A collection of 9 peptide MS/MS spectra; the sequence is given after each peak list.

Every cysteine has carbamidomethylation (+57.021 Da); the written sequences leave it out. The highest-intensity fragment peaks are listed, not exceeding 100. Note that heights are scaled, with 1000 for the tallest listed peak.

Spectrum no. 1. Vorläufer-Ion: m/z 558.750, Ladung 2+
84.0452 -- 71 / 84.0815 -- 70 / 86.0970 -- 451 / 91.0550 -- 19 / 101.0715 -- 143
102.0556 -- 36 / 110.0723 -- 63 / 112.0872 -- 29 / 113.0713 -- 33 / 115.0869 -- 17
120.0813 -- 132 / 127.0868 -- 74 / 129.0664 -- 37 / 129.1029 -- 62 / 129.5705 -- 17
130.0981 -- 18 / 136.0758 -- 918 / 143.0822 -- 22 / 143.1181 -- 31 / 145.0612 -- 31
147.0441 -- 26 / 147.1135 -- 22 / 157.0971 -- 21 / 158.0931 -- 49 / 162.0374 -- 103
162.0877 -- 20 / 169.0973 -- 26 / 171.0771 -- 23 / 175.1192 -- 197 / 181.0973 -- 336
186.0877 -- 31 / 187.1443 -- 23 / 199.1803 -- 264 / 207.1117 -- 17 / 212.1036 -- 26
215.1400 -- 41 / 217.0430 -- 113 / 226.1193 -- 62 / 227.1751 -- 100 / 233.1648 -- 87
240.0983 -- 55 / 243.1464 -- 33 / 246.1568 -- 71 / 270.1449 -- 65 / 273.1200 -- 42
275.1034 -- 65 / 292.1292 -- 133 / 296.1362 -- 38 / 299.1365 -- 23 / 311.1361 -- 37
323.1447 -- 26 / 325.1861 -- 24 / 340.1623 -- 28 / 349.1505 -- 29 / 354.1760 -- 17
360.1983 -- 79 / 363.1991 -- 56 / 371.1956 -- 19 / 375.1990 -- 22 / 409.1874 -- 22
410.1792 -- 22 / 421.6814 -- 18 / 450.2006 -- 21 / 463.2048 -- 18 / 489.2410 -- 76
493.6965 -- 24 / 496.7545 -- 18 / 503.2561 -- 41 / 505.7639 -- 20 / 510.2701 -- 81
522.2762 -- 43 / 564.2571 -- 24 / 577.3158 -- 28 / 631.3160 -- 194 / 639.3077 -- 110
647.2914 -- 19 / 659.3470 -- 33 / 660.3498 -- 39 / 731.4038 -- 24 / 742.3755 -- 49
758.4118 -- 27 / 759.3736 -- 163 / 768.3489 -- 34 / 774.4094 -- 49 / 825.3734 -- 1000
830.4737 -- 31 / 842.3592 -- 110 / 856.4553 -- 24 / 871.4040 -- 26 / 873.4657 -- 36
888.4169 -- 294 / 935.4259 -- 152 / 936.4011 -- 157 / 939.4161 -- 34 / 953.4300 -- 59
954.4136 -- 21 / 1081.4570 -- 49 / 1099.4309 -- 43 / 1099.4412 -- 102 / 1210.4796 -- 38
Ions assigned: 175.1192 -> y1 +R, 363.1991 -> y3 +ST, 510.2701 -> y4 +F, 639.3077 -> y5 +E, 768.3489 -> y6 +E, 825.3734 -> y7 +G, 953.4300 -> y8 +Q, 292.1292 -> b2 +YQ, 349.1505 -> b3 +G, 158.0931 -> y1-NH3, 935.4259 -> y8-H2O, 936.4011 -> y8-NH3, 275.1034 -> b2-NH3, 84.0452 -> immonium E-H2O, 101.0715 -> immonium Q, 102.0556 -> immonium E, 112.0872 -> immonium R-NH3, 120.0813 -> immonium F, 136.0758 -> immonium Y
Plausible peptides:
1. YQGEEFSTR: 99%
Cleavages seen: 7 of 8; Protein: Homoserine O-succinyltransferase (metXS, P57714)

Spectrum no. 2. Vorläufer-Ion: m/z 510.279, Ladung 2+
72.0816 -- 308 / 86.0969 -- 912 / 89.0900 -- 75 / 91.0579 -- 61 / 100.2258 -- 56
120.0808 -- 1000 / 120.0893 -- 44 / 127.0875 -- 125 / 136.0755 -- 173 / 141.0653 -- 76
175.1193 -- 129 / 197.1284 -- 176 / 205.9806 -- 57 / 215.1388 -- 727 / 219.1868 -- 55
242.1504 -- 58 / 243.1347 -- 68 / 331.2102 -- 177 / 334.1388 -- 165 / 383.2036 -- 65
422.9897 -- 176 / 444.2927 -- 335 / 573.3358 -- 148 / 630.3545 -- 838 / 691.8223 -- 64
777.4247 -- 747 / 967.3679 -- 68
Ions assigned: 175.1193 -> y1 +R, 331.2102 -> y3 +GV, 444.2927 -> y4 +L, 573.3358 -> y5 +E, 630.3545 -> y6 +G, 777.4247 -> y7 +F, 243.1347 -> b2 +EL, 215.1388 -> a2, 334.1388 -> FGE internal, 72.0816 -> immonium V, 86.0969 -> immonium L/I, 120.0808 -> immonium F
Plausible peptides:
1. ELFGELGVR: 99%
Cleavages seen: 6 of 8; Protein: Uncharacterized protein PA3435 (PA3435, Q9HYH1)

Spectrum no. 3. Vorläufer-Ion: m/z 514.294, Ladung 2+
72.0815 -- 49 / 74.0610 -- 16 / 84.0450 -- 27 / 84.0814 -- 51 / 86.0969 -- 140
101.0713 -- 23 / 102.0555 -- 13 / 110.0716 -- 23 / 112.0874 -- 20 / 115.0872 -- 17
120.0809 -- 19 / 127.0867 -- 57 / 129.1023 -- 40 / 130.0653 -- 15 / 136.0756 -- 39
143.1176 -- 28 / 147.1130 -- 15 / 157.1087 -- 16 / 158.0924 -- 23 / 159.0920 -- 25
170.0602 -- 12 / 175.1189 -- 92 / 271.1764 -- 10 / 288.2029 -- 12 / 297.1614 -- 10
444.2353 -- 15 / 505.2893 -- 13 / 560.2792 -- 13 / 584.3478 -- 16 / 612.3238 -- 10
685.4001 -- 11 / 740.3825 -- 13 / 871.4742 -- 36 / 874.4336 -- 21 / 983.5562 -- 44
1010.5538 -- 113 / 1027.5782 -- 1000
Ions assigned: 175.1189 -> y1 +R, 288.2029 -> y2 +L, 584.3478 -> y5 +PAQ, 685.4001 -> y6 +T, 871.4742 -> y7 +W, 444.2353 -> b3 +RWT, 612.3238 -> b5 +PA, 740.3825 -> b6 +Q, 157.1087 -> y1-H2O, 158.0924 -> y1-NH3, 271.1764 -> y2-NH3, 505.2893 -> precursor-H2O^2, 1027.5782 -> precursor, 74.0610 -> immonium T, 84.0450 -> immonium Q-NH3, 86.0969 -> immonium L/I, 101.0713 -> immonium Q, 112.0874 -> immonium R-NH3, 159.0920 -> immonium W
Plausible peptides:
1. RWTPAQLR: 99%
Cleavages seen: 6 of 7

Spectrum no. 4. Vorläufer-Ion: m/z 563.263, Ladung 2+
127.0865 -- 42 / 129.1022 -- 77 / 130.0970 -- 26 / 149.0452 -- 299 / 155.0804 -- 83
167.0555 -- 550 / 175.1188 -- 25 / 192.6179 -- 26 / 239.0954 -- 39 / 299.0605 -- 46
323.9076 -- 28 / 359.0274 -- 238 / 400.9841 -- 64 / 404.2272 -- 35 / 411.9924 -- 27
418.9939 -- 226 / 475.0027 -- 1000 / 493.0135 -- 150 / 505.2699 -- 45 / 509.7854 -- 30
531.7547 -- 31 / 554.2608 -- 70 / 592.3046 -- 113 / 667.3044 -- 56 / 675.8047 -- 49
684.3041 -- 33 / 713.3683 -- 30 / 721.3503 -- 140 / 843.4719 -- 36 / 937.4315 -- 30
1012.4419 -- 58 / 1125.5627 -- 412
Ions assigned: 175.1188 -> y1 +R, 404.2272 -> y4 +AAS, 505.2699 -> y5 +T, 592.3046 -> y6 +S, 721.3503 -> y7 +E, 1012.4419 -> y10 +GSM(ox), 554.2608 -> precursor-H2O^2
Plausible peptides:
1. LGSM(ox)ESTAASR: 90%
Cleavages seen: 6 of 10; Protein: HTH-type transcriptional regulator NmoR (nmoR, Q9HWH8)

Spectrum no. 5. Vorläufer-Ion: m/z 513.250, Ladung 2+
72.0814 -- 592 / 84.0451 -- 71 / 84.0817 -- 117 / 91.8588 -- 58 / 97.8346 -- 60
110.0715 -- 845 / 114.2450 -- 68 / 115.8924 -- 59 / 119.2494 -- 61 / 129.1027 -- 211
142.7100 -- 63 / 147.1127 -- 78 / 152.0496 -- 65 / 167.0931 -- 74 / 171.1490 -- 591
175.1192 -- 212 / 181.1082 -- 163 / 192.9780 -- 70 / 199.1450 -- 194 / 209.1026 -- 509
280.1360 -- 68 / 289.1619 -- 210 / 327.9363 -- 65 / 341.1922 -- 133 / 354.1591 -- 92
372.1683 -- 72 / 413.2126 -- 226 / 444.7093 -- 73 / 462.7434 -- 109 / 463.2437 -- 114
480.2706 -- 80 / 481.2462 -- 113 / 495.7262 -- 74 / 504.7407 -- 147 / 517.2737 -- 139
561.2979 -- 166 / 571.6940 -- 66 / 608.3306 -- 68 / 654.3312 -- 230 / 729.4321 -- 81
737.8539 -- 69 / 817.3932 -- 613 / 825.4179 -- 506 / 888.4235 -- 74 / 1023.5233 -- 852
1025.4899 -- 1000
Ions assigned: 175.1192 -> y1 +R, 289.1619 -> y3 +GG, 517.2737 -> y5 +LD, 654.3312 -> y6 +H, 817.3932 -> y7 +Y, 888.4235 -> y8 +A, 209.1026 -> b2 +HA, 372.1683 -> b3 +Y, 354.1591 -> b3-H2O, 181.1082 -> a2, 504.7407 -> precursor-NH3^2, 1025.4899 -> precursor, 110.0715 -> immonium H
Plausible peptides:
1. HAYHLDGGR: 99%
Cleavages seen: 6 of 8

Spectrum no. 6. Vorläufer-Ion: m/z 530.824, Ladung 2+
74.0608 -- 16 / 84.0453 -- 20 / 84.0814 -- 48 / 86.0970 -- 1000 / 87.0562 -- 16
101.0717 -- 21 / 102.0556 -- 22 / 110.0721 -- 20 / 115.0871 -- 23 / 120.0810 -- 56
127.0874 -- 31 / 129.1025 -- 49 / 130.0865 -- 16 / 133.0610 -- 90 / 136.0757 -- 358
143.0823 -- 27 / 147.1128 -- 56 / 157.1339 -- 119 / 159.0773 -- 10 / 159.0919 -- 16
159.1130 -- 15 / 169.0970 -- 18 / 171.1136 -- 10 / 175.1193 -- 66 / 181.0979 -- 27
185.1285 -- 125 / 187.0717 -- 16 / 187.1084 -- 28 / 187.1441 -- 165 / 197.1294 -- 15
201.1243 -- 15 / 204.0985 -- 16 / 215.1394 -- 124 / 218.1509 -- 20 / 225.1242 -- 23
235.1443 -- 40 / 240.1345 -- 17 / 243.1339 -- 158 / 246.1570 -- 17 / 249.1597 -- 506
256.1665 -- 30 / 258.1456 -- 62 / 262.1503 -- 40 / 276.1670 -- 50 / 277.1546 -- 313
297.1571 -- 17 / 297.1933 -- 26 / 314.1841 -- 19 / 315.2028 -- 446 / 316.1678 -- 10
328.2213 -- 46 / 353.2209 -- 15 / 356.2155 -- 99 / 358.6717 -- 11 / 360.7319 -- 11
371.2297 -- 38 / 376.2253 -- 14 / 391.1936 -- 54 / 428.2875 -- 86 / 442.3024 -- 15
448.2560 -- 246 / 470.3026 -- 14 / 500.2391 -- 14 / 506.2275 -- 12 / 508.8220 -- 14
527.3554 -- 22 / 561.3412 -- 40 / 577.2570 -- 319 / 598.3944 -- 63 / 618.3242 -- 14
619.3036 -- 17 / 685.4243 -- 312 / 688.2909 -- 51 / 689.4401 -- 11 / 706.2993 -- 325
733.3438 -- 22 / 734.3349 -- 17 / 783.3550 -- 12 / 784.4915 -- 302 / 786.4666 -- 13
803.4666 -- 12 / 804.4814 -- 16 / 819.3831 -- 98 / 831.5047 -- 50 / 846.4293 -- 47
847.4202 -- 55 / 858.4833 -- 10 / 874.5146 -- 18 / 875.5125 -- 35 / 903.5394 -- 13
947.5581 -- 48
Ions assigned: 147.1128 -> y1 +K, 218.1509 -> y2 +A, 315.2028 -> y3 +P, 428.2875 -> y4 +L, 527.3554 -> y5 +V, 598.3944 -> y6 +A, 685.4243 -> y7 +S, 784.4915 -> y8 +V, 947.5581 -> y9 +Y, 277.1546 -> b2 +LY, 376.2253 -> b3 +V, 129.1025 -> y1-H2O, 130.0865 -> y1-NH3, 201.1243 -> y2-NH3, 297.1933 -> y3-H2O, 249.1597 -> a2, 159.0773 -> SA internal, 159.1130 -> VS-CO internal, 169.0970 -> PA internal, 171.1136 -> AV internal, 187.1084 -> VS internal, 240.1345 -> VSA-H2O internal, 258.1456 -> VSA internal, 371.2297 -> SAVL internal, 84.0814 -> immonium K-NH3, 86.0970 -> immonium L/I, 136.0757 -> immonium Y
Plausible peptides:
1. LYVSAVLPAK: 99%
Cleavages seen: 9 of 9; Protein: Spermidine-binding periplasmic protein SpuE (spuE, Q9I6J0)

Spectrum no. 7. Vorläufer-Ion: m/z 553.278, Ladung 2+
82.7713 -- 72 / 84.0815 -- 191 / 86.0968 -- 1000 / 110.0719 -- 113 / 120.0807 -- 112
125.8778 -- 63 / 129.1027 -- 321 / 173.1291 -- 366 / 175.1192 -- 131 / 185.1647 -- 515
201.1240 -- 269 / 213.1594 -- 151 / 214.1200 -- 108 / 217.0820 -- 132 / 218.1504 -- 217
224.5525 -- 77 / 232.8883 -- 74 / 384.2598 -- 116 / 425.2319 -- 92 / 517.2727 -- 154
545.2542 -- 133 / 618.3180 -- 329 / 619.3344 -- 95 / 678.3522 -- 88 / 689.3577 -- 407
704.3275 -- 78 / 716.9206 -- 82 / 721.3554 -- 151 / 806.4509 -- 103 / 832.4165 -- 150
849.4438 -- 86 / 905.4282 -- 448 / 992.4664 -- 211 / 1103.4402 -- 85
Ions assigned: 175.1192 -> y1 +R, 517.2727 -> y5, 618.3180 -> y6 +T, 689.3577 -> y7 +A, 905.4282 -> y9 +SE, 992.4664 -> y10 +S, 201.1240 -> b2 +LS, 173.1291 -> a2, 217.0820 -> SE internal, 86.0968 -> immonium L/I
Plausible peptides:
1. LSSEATAEAAR: 99%
Cleavages seen: 6 of 10; Protein: Transcriptional regulator (rob, A0A069PX83)

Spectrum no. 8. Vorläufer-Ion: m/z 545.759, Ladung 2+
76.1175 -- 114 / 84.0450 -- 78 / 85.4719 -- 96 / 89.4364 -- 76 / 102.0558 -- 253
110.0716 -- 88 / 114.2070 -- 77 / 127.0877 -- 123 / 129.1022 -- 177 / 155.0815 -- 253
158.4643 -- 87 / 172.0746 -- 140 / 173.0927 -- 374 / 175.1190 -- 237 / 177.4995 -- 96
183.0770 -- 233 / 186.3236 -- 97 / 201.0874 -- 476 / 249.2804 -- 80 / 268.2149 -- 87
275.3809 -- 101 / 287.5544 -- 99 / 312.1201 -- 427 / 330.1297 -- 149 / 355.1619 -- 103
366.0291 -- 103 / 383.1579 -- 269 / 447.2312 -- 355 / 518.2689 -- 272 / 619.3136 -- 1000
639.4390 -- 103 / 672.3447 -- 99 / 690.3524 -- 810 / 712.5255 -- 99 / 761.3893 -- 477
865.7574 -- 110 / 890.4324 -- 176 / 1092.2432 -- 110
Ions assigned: 175.1190 -> y1 +R, 447.2312 -> y4 +GNT, 518.2689 -> y5 +A, 619.3136 -> y6 +T, 690.3524 -> y7 +A, 761.3893 -> y8 +A, 890.4324 -> y9 +E, 201.0874 -> b2 +EA, 330.1297 -> b3 +E, 672.3447 -> y7-H2O, 183.0770 -> b2-H2O, 312.1201 -> b3-H2O, 383.1579 -> b4-H2O, 102.0558 -> a1, 173.0927 -> a2, 84.0450 -> immonium E-H2O
Plausible peptides:
1. EAEAATAGNTR: 99%
Cleavages seen: 7 of 10; Protein: Ditrans,polycis-undecaprenyl-diphosphate synthase ((2E,6E)-farnesyl-diphosphate specific) (uppS, Q9HXY2)

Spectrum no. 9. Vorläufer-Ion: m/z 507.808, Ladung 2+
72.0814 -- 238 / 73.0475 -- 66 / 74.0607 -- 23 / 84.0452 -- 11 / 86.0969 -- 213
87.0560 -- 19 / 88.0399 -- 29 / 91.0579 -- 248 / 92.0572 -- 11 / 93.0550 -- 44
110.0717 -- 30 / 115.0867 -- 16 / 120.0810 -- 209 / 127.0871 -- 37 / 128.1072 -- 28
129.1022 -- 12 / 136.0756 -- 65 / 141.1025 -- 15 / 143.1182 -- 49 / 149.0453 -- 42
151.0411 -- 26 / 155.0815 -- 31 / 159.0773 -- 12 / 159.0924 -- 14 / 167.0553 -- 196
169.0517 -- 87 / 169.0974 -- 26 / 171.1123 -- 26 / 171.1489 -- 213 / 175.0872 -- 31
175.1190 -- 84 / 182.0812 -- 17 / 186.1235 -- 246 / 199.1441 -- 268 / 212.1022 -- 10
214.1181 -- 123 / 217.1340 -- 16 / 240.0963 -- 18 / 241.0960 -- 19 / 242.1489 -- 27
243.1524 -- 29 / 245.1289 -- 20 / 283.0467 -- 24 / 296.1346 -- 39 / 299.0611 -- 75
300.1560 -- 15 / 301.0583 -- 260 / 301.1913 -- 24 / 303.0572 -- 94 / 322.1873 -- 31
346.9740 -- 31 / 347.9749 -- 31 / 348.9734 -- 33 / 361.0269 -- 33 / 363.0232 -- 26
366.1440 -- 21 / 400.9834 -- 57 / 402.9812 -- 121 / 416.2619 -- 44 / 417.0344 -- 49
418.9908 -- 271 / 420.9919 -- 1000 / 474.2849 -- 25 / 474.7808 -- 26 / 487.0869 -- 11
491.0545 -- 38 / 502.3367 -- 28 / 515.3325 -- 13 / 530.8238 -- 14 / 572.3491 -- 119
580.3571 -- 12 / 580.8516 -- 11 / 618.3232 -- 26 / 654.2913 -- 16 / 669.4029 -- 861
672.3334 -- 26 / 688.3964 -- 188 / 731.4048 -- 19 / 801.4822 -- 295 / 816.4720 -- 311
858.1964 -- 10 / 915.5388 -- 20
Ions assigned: 175.1190 -> y1 +R, 416.2619 -> y4 +GAI, 515.3325 -> y5 +V, 572.3491 -> y6 +G, 669.4029 -> y7 +P, 816.4720 -> y8 +F, 915.5388 -> y9 +V, 199.1441 -> b2 +VV, 171.1489 -> a2, 214.1181 -> GVG internal, 242.1489 -> GAI internal, 72.0814 -> immonium V, 86.0969 -> immonium L/I, 120.0810 -> immonium F
Plausible peptides:
1. VVFPGVGAIR: 99%
Cleavages seen: 7 of 9; Protein: Imidazole glycerol phosphate synthase subunit HisH 1 (hisH1, Q9HU42)

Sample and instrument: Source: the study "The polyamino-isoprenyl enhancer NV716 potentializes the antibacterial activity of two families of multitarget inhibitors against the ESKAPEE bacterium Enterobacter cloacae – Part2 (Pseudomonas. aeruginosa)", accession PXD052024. Sample source (organism): Pseudomonas aeruginosa BWHPSA046. Digestion enzyme: trypsin. Instrument for these spectra: Q Exactive Plus. Multiply charged fragments may be listed at their singly charged m/z, since the data were charge-deconvoluted.